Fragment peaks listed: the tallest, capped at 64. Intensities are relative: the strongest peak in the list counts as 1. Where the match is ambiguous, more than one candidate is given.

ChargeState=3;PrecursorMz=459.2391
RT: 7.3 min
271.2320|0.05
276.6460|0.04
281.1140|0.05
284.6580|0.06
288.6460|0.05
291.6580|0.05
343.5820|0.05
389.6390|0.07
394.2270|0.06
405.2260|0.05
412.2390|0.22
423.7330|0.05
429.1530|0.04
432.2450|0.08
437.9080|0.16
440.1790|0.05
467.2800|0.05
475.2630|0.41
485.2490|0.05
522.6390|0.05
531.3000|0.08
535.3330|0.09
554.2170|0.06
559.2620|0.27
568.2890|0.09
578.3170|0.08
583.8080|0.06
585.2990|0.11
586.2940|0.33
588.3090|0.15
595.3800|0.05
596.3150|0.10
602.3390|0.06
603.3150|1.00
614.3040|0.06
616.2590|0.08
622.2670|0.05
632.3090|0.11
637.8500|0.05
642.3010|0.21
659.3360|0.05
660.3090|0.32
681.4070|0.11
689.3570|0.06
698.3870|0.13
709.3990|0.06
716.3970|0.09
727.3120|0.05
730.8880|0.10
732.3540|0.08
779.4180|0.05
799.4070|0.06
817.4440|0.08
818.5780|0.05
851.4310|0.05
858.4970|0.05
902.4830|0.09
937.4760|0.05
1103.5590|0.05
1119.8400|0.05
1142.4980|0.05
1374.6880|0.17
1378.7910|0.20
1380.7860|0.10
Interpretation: RPGTM(+15.99)TLQDGRK
Estimated confidence: 90%
Modified residues: oxidation on M5; Molecular formula: C55H98N20O19S; Explained intensity: 47%; Bonds covered: 4 of 11; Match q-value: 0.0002; Protein: E3 ubiquitin-protein ligase SH3RF2 (SH3RF2, Q8TEC5); Protein's organism: Homo sapiens; Neutral mass: 1374.695 Da
Assigned peaks: 603.3150 = y5 | 475.2630 = y4 | 586.2940 = y5-NH3 | 660.3090 = b6 | 559.2620 = b5 | 642.3010 = b6-H2O | 437.9080 = p-CH4SO+++ | 698.3870 = y6-H2O | 632.3090 = a6 | 585.2990 = y5-H2O | 716.3970 = y6 | 817.4440 = y7

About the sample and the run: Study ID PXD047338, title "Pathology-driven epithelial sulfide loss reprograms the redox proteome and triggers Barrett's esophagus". The sample comes from Homo sapiens. Sample conditions: material: esophageal biopsy. The digestion used trypsin. Recorded on timsTOF Pro 2.